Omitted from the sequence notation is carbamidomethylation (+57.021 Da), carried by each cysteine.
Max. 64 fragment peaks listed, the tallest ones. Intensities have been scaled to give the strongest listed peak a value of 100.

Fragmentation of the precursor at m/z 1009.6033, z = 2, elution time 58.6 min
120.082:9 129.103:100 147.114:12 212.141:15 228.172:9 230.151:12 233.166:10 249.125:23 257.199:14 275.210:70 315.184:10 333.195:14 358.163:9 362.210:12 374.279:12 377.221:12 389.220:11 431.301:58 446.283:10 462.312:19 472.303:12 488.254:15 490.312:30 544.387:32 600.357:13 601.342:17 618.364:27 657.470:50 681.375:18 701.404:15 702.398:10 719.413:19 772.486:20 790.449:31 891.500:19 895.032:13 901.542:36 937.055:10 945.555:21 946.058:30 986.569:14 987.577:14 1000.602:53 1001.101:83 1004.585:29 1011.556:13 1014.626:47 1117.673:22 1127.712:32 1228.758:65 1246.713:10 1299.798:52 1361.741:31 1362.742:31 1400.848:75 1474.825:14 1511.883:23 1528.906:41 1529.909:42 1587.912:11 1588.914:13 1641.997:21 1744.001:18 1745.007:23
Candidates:
1) KTFLQTATLIEDILGVKK (confidence 99%)
Formula: C93H160N22O27
Monoisotopic mass: 2017.1823 Da
Precursor error: +4.8 ppm
Protein: Short transient receptor potential channel 4-associated protein (TRPC4AP, Q8TEL6)
Precursor neutral mass: 2017.192 Da
Residues whose order the peaks leave open: none
Marked peaks: 120.082 (immonium F), 129.103 (y1-H2O), 147.114 (y1), 212.141 (b2-H2O), 228.172 (internal VK), 230.151 (b2), 249.125 (internal TF), 257.199 (y2-H2O), 275.210 (y2), 358.163 (internal IED), 362.210 (internal TFL), 374.279 (y3), 377.221 (b3), 389.220 (internal FLQ), 431.301 (y4), 544.387 (y5), 600.357 (b5-H2O), 601.342 (b5-NH3), 618.364 (b5), 657.470 (y6), 681.375 (b12^2), 701.404 (b6-H2O), 719.413 (b6), 790.449 (b7), 891.500 (b8), 895.032 (y16^2), 901.542 (y8), 945.555 (y17^2), 946.058 (y17^2 13C), 986.569 (b9-H2O), 987.577 (b9-H2O 13C), 1000.602 (parent-H2O^2), 1001.101 (parent-NH3^2), 1004.585 (b9), 1014.626 (y9), 1117.673 (b10), 1127.712 (y10), 1228.758 (y11), 1246.713 (b11), 1299.798 (y12), 1361.741 (b12), 1362.742 (b12 13C), 1400.848 (y13), 1474.825 (b13), 1511.883 (y14-NH3), 1528.906 (y14), 1529.909 (y14 13C), 1587.912 (b14), 1588.914 (b14 13C), 1641.997 (y15), 1744.001 (b16), 1745.007 (b16 13C)

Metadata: Sample species: Homo sapiens. The sample was digested using trypsin. Fragmentation was done with HCD.